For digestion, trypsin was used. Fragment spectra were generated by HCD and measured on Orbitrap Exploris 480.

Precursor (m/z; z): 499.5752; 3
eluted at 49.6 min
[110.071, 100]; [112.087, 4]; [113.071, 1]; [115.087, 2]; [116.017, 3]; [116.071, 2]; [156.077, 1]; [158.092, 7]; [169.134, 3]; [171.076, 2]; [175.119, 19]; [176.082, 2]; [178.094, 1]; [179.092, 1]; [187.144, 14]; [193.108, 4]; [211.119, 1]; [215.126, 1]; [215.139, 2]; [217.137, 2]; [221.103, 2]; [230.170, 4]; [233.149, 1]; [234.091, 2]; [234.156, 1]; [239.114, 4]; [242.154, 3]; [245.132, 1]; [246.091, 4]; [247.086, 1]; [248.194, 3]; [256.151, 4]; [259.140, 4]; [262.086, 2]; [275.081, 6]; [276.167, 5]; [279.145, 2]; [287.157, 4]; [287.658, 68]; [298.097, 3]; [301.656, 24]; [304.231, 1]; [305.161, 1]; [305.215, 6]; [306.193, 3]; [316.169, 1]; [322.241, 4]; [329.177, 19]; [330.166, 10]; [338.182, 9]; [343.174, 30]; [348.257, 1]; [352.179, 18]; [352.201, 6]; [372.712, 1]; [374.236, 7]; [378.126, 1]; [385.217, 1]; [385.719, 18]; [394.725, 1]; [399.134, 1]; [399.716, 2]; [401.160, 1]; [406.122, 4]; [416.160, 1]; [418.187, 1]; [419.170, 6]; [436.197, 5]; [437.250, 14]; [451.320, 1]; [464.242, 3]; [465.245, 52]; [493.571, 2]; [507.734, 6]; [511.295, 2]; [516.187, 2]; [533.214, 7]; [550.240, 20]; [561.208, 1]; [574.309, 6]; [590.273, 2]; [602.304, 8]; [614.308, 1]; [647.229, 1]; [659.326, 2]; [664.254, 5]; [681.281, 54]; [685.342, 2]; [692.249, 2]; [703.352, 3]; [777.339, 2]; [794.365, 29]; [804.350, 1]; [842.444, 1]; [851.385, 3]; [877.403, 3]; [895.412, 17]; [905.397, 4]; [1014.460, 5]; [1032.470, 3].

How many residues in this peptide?
9 residues long.

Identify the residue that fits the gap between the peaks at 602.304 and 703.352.
The gap amounts to 101.048; the matching residue is threonine (T) at residue mass 101.048.

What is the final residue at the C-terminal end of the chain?
Arginine, symbol R.

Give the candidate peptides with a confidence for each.
[TMTpro]-C[Carbamidomethyl]HTIMNC[Carbamidomethyl]TR [high]

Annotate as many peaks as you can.
imm. H (110.071) | y(5)+ (681.281) | b(1)+ (465.245) | b(3)-H2O++ (343.174) | y(6)+ (794.365) | b(2)++ (301.656) | y(4)+ (550.240) | y(1)+ (175.119) | b(3)++ (352.179) | y(7)+ (895.412) | internal TI-CO (187.144) | a(1)+ (437.250) | b(2)+ (602.304) | y(4)-NH3+ (533.214) | y(1)-NH3+ (158.092) | y(3)-NH3+ (419.170) | intact tag (305.215) | internal HTI (352.201) | a(2)+ (574.309) | internal NC[Carbamidomethyl] (275.081) | y(8)-H2O++ (507.734) | y(3)+ (436.197) | y(8)-H2O+ (1014.460) | y(5)-NH3+ (664.254) | y(2)+ (276.167) | y(2)-NH3+ (259.140) | internal MN (246.091) | imm. R-NH3 (112.087) | internal HT (239.114) | internal MNC[Carbamidomethyl] (406.122) | y(8)+ (1032.470) | y(7)-H2O+ (877.403) | b(3)+ (703.352) | b(4)-H2O++ (399.716) | internal IM-CO (217.137) | parent-H2O+++ (493.571) | internal HT-H2O (221.103) | internal C[Carbamidomethyl]T-CO (234.091) | internal C[Carbamidomethyl]T (262.086) | b(3)-H2O+ (685.342) | y(6)-NH3+ (777.339) | internal TI (215.139) | internal IM (245.132) | y(3)-H2O+ (418.187) | internal HT-CO (211.119) | internal NC[Carbamidomethyl]-CO (247.086)

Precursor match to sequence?
Calc. m/z 499.5746, error +1.3 ppm.

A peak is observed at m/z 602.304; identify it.
Peak at m/z 602.304, assigned b(2)+: the first 2 residues (CH), charge 1+.